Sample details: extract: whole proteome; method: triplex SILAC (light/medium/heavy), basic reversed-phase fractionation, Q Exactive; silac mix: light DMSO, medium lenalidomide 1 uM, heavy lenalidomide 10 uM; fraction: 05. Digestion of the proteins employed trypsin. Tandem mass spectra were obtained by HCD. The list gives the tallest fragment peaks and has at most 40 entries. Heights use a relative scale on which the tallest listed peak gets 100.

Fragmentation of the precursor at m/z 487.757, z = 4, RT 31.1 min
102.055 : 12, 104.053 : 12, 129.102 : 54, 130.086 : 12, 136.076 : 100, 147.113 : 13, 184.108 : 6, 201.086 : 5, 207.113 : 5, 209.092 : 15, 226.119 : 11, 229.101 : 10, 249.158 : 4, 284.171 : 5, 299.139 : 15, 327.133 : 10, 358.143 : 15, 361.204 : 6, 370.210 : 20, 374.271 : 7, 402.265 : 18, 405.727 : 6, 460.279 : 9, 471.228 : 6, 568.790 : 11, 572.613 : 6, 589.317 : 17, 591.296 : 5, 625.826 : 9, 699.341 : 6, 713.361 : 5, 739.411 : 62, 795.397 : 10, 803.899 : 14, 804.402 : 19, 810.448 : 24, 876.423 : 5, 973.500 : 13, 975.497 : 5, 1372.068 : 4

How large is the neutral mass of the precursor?
In daltons, 1946.999, from (m/z − 1.00728) × 4.

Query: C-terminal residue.
Lysine, i.e. K.

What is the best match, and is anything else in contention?
  VNKPMELYYAPTKEHK, probability 99%

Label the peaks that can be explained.
ion	m/z
y1+	147.113
y2+	284.171
y3++	207.113
y6+	739.411
y6++	370.210
y7+	810.448
y7++	405.727
y8+	973.500
y9++	568.790
y13++	803.899
b6+	699.341
b8+	975.497
y1-H2O+	129.102
y1-NH3+	130.086
y6-H2O++	361.204
b7-NH3+	795.397
int(PM)	229.101
int(YY-CO)	299.139
int(YY)	327.133
int(PME)	358.143
int(PMEL)	471.228
imm. E	102.055
imm. M	104.053
imm. Y	136.076
y13++ iso1	804.402

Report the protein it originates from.
E3 ubiquitin-protein ligase RING2 (RNF2, Q99496), residues 321 to 336.

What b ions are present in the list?
b6 and b8.